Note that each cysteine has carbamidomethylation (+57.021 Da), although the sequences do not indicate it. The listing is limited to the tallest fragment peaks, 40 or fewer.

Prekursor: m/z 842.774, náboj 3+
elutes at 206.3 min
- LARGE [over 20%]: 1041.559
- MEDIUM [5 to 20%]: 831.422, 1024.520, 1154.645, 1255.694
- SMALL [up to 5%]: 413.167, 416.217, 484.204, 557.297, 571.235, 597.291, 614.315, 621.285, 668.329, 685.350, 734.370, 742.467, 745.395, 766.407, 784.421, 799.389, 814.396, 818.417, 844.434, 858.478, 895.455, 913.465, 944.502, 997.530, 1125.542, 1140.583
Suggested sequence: QVSDALAVEETQTLPLPLTSEER
Est. probability: 99%
Next best: none found
Modified residues: none | Formula: C108H180N28O41 | Calculated mass: 2525.2861 Da | Share of listed intensity explained: 90% | Bond coverage: 11 of 22 | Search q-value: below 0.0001 | Source protein: DnaK family protein (BN1205_067845, V4ZFG5) | Residues: 665-687 | Protein's organism: Toxoplasma gondii | Measured neutral mass: 2525.300 Da
Annotation:
* 621.29 = y5+
* 734.37 = y6+
* 831.42 = y7+
* 416.22 = y7++
* 944.50 = y8+
* 1041.56 = y9+
* 1154.65 = y10+
* 1255.69 = y11+
* 614.32 = b6+
* 685.35 = b7+
* 784.42 = b8+
* 913.47 = b9+
* 814.40 = y7-NH3+
* 413.17 = b4-NH3+
* 484.20 = b5-NH3+
* 597.29 = b6-NH3+
* 668.33 = b7-NH3+
* 766.41 = b8-H2O+
* 895.46 = b9-H2O+
* 1125.54 = b11-H2O+

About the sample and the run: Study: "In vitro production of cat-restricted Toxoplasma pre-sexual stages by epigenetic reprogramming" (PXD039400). Species listed for the study: Homo sapiens and Toxoplasma gondii RH. Sample conditions: strain: RH AP2XII-1 mAID / AP2XI-2 mAID; material: infected human foreskin fibroblast cells; genotype: AP2XII-1 and AP2XI-2 conditional double knockdown (auxin-inducible degron); treatment: indole-3-acetic acid (AP2 depletion); time: 48 h; medium: DMEM with 10% fetal bovine serum. Protease: trypsin. The measurements were made on Q Exactive HF.